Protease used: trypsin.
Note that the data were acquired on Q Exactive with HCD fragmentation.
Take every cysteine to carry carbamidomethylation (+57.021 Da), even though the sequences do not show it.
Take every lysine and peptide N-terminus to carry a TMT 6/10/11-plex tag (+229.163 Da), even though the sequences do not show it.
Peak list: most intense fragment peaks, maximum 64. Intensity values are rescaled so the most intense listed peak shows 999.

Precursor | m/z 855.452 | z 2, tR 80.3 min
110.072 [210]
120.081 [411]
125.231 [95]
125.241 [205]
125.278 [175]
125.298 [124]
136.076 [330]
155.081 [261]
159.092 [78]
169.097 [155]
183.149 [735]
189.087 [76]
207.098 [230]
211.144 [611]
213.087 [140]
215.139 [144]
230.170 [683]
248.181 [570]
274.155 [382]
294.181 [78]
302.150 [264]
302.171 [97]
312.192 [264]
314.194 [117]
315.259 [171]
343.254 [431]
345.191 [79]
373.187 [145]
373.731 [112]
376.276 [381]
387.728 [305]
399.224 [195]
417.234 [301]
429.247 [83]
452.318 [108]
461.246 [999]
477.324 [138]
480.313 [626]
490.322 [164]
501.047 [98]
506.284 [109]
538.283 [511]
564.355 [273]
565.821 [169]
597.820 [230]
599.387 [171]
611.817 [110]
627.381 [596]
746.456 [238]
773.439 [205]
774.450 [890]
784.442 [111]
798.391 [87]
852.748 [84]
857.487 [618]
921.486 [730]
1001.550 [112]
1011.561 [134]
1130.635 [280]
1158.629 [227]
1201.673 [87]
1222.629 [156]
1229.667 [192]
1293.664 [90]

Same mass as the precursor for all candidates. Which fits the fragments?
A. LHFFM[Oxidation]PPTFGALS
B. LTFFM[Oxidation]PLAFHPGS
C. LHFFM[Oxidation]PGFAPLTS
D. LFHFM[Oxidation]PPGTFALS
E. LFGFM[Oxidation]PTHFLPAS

It's C: LHFFM[Oxidation]PGFAPLTS. b and y ion matches: 5 for A, 1 for B, 11 for C, 6 for D and 2 for E.

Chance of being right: 0.99
Annotation: {"y2": 207.098, "y4": 417.234, "b1": 343.254, "b2": 480.313, "b3": 627.381, "b4": 774.450, "b5": 921.486, "b7^2": 538.283, "b8": 1222.629, "b8^2": 611.817, "b9": 1293.664, "y2-H2O": 189.087, "y3-H2O": 302.171, "y4-H2O": 399.224, "b5-CH4SO": 857.487, "b7-CH4SO": 1011.561, "b8-CH4SO": 1158.629, "b9-CH4SO": 1229.667, "a1": 315.259, "a2": 452.318, "a3": 599.387, "a4": 746.456, "internal-PLT-H2O": 294.181, "internal-PGF": 302.150, "internal-PLT": 312.192, "internal-PGFA": 373.187, "internal-FAPL": 429.247, "imm(H)": 110.072, "imm(F)": 120.081, "whole tag": 230.170}